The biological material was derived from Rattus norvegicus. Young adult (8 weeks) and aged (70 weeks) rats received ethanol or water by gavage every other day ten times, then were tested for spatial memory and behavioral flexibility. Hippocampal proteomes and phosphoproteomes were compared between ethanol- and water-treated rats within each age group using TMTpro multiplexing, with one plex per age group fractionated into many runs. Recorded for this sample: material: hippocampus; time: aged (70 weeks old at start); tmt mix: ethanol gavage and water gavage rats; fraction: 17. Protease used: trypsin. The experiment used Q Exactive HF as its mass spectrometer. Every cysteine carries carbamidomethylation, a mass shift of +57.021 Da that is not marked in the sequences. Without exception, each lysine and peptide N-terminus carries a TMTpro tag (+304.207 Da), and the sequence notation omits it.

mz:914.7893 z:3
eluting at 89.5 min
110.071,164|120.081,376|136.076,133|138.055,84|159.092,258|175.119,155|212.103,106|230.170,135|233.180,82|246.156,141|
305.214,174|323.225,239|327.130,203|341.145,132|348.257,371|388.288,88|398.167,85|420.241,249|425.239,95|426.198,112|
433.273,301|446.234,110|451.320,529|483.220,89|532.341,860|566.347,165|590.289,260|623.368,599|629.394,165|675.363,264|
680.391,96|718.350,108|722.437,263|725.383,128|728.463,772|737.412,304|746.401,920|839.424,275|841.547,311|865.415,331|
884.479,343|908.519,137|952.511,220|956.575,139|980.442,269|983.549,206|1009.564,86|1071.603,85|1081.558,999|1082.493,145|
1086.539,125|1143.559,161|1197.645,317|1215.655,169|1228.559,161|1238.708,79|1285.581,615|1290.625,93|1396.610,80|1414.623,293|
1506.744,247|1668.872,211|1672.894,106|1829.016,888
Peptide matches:
1. QVPVLDDGSLEGFTDFQGSAEAR, 0.99
Intensity explained: 38%
Bonds covered: 18 of 22
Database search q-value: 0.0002
Protein: Tapasin-related protein (Tapbpl, A6ILT2)
Position in protein: 66-88
Protein's organism: Rattus norvegicus
Neutral mass: 2741.346 Da
Residues whose order the peaks leave open: G8-S9, F13-T14, G18-S19, A20-E21
Assigned peaks:
- y1, 175.119
- y2, 246.156
- y4, 446.234
- y6, 590.289
- y7, 718.350
- y8, 865.415
- y9, 980.442
- y11, 1228.559
- y12, 1285.581
- y13, 1414.623
- b1, 433.273
- b2, 532.341
- b3, 629.394
- b4, 728.463
- b5, 841.547
- b6, 956.575
- b7, 1071.603
- b9, 1215.655
- y13-H2O, 1396.610
- b9-H2O, 1197.645
- int(PVLD), 425.239
- imm(F), 120.081
- intact tag, 305.214